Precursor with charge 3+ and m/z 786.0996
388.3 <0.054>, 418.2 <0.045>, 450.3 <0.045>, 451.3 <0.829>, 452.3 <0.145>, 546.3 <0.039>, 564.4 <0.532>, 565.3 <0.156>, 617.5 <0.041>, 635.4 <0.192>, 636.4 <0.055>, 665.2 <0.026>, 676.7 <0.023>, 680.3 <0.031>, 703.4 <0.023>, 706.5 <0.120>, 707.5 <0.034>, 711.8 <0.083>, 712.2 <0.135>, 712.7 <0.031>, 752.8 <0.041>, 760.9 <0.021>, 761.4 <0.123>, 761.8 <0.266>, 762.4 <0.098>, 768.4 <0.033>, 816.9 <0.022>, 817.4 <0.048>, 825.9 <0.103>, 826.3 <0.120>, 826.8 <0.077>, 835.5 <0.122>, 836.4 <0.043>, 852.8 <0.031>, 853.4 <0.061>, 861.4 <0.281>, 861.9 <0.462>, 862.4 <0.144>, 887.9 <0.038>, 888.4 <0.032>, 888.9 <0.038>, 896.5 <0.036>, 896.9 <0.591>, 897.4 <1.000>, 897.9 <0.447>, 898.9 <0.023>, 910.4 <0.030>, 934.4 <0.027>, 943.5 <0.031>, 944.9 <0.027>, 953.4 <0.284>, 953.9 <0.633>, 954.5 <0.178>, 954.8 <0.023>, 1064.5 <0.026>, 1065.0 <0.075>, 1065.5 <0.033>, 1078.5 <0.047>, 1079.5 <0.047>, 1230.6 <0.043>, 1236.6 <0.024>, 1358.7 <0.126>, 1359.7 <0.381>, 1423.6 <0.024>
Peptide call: [TMTpro]-IQFC[Carbamidomethyl]GPAGTDAVEAALK[TMTpro]
Reliability: confident
Modifications: a TMTpro tag on the N-terminus, carbamidomethylation on C4 and a TMTpro tag on K17
Formula: C92[13C]14H172N22[15N]4O31S
Intensity explained: 57%
Cleavages seen: 11 of 16
Order not shown by the fragments: I1-Q2, F3-C4, P6-A7, G8-T9, D10-A11
Peak assignments: y1 at 451.3, y1 13C at 452.3, b2 at 546.3, y2 at 564.4, y2 13C at 565.3, y3-H2O at 617.5, y3 at 635.4, y3 13C at 636.4, y4 at 706.5, y4 13C at 707.5, b11^2+ at 712.2, b12^2+ at 761.8, b13-H2O^2+ at 816.9, b13^2+ at 826.3, y5 at 835.5, b4 at 853.4, b14^2+ at 861.9, b15-H2O^2+ at 887.9, b15^2+ at 897.4, b5 at 910.4, b16^2+ at 953.9, b7 at 1078.5, b9 at 1236.6

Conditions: Organism(s): Streptomyces formicae. Conditions of this sample: material: whole-cell biomass; medium: SFM agar; time: 5 days growth. Proteolysis was carried out with trypsin. For these measurements the instrument was Orbitrap Eclipse and fragmentation was done by CID. Low-resolution MS/MS; allow 0.5 m/z on fragment masses.